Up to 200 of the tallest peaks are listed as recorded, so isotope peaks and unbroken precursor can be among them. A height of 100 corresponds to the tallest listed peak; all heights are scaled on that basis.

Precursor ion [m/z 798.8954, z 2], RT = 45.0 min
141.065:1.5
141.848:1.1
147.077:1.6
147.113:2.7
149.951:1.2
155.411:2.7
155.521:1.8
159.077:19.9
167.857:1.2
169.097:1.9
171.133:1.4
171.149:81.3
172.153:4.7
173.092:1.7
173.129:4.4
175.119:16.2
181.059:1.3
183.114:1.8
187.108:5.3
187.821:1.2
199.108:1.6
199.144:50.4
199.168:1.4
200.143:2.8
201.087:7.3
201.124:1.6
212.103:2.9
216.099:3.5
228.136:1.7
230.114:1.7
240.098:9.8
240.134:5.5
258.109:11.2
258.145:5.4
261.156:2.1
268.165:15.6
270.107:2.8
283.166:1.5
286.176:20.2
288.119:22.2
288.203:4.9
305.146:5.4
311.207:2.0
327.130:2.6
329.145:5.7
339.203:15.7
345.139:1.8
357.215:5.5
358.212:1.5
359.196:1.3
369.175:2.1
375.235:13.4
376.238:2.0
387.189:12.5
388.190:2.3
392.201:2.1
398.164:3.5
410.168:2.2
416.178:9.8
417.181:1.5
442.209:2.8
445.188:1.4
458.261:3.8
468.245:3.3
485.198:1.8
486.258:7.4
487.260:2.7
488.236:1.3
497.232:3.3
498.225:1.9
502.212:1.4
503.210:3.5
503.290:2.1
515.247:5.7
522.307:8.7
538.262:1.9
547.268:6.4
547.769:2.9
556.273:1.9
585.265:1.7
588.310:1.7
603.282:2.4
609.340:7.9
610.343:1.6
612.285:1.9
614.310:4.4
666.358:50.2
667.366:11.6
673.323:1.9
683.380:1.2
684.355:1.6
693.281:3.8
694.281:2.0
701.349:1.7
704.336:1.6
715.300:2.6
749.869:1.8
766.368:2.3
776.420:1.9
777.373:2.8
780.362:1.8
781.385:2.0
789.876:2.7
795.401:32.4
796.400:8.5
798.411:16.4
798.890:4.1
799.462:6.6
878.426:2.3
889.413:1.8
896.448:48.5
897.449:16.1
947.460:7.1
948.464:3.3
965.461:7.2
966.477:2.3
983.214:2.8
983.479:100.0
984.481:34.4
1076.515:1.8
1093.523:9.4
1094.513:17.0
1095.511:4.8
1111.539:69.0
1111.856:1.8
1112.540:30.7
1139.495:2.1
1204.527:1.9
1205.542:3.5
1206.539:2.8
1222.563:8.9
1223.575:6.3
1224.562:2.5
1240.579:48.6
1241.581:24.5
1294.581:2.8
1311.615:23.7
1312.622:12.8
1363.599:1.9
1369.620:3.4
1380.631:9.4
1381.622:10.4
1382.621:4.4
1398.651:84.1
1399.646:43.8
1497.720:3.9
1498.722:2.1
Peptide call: VVSAEQSTEGSFSLR, probability 99%
Formula: C67H109N19O26
Theoretical neutral mass: 1595.7791 Da
Precursor error: -1.8 ppm
Bonds covered: 14 of 14
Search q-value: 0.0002
Fragment annotation:
141.065: internal SA-18
159.077: internal SA
169.097: internal VS-18
171.149: a(2)
172.153: a(2) isotope
173.092: internal AE-28
173.129: internal SL-28
175.119: y(1)
183.114: internal SL-18
187.108: internal VS
199.144: b(2)
201.087: internal AE
201.124: internal SL
216.099: internal QS
230.114: internal EQ-28
240.098: internal EQ-18
240.134: internal VSA-18
258.109: internal EQ
258.145: internal VSA
268.165: b(3)-18
270.107: internal SAE-18
286.176: b(3)
288.119: internal SAE
288.203: y(2)
327.130: internal EQS-18
329.145: internal AEQ
339.203: b(4)-18
345.139: internal EQS
357.215: b(4)
358.212: y(3)-17
375.235: y(3)
376.238: y(3) isotope
387.189: internal VSAE
388.190: internal VSAE isotope
416.178: internal SAEQ
417.181: internal SAEQ isotope
458.261: a(5)
468.245: b(5)-18
486.258: b(5)
487.260: b(5) isotope
522.307: y(4)
547.268: y(10)-18^2+
547.769: y(10)-18^2+ isotope
556.273: y(10)^2+
609.340: y(5)
610.343: y(5) isotope
612.285: y(11)-17^2+
614.310: b(6)
666.358: y(6)
667.366: y(6) isotope
701.349: b(7)
795.401: y(7)
796.400: y(7) isotope
896.448: y(8)
897.449: y(8) isotope
965.461: y(9)-18
983.479: y(9)
984.481: y(9) isotope
1093.523: y(10)-18
1094.513: y(10)-17
1095.511: y(10)-17 isotope
1111.539: y(10)
1112.540: y(10) isotope
1205.542: b(12)-17
1206.539: b(12)-17 isotope
1222.563: b(12)
1223.575: b(12) isotope
1240.579: y(11)
1241.581: y(11) isotope
1294.581: y(12)-17
1311.615: y(12)
1312.622: y(12) isotope
1380.631: y(13)-18
1381.622: y(13)-17
1382.621: y(13)-17 isotope
1398.651: y(13)
1399.646: y(13) isotope
1497.720: y(14)
1498.722: y(14) isotope

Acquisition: organism=Mus musculus. Experimental condition: genotype: wild type; material: platelet releasate; treatment: thrombin 0.5 U/ml; time: 5 min; sex: male. Digestion: trypsin. Which instrument and fragmentation? Q Exactive HF and HCD.